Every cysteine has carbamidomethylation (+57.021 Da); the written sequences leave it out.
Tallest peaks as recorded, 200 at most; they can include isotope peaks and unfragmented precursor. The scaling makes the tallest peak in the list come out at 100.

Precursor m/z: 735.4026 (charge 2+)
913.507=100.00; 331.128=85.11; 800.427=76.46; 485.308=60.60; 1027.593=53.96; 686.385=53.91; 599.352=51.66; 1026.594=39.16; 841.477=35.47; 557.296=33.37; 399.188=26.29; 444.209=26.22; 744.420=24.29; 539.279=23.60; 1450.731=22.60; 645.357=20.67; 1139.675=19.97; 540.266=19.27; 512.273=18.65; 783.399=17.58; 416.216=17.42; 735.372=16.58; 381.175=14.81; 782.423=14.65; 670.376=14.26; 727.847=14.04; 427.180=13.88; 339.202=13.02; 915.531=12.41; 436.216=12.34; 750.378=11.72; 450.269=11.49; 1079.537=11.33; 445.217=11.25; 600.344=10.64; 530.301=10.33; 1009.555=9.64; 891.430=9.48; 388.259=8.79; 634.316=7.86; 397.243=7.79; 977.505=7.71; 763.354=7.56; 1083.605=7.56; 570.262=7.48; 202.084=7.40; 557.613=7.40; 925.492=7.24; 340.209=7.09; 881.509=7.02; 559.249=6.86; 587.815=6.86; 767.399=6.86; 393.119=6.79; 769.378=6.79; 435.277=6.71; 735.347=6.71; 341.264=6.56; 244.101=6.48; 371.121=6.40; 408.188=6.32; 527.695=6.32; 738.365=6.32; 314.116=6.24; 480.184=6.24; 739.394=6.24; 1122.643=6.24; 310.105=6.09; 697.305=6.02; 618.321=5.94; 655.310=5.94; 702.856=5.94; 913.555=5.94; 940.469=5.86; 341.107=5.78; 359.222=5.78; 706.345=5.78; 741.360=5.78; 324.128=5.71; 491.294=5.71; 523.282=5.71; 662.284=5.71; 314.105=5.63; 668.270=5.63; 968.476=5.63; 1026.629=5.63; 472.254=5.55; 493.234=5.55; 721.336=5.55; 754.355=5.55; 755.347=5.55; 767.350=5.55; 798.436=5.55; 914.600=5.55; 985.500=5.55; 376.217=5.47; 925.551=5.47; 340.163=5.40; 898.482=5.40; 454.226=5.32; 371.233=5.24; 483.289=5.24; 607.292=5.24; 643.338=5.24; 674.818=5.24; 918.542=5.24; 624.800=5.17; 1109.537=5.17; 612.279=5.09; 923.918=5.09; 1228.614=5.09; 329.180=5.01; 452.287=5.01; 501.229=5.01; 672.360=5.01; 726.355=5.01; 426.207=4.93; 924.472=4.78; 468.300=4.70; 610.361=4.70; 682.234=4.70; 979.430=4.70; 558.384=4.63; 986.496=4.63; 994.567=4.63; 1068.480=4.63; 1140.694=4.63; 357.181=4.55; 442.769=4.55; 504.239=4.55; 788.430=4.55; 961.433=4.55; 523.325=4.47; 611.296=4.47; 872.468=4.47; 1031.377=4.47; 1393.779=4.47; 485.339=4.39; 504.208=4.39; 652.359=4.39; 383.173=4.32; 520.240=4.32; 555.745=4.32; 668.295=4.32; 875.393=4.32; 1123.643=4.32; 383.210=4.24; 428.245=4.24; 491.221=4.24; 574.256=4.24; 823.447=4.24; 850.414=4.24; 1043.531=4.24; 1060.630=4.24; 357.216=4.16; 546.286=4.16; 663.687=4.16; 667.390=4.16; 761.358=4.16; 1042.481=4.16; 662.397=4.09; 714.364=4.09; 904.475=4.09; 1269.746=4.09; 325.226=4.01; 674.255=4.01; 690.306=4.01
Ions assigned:
- 388.259: y3
- 485.308: y4
- 599.352: y5
- 686.385: y6
- 800.427: y7
- 913.507: y8
- 1026.594: y9
- 1139.675: y10
- 202.084: b2
- 331.128: b3
- 444.209: b4
- 557.296: b5
- 670.376: b6
- 985.500: b9
- 371.233: y3-NH3
- 782.423: y7-H2O
- 783.399: y7-NH3
- 1009.555: y9-NH3
- 1122.643: y10-NH3
- 426.207: b4-H2O
- 427.180: b4-NH3
- 539.279: b5-H2O
- 540.266: b5-NH3
- 652.359: b6-H2O
- 767.399: b7-NH3
- 968.476: b9-NH3
- 416.216: a4
- 339.202: internal PQL
- 340.163: internal NPQ
- 445.217: b4 13C
- 986.496: b9 13C
- 1123.643: y10-NH3 13C
Sequence: SNEILLNSNPQLK, probability 99%
PTMs: none | Chemical formula: C63H108N18O22 | Error: +1.4 ppm | Cleavages seen: 9 of 12 | Source protein: Coagulation factor VIII-like (f8, A0A8C9ZK44) | Protein positions: 913-925 | Neutral mass: 1468.791 Da | Residues whose order the peaks leave open: S1-N2, Q11-K13

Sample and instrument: The proteins had been digested by trypsin. MS used: timsTOF Pro.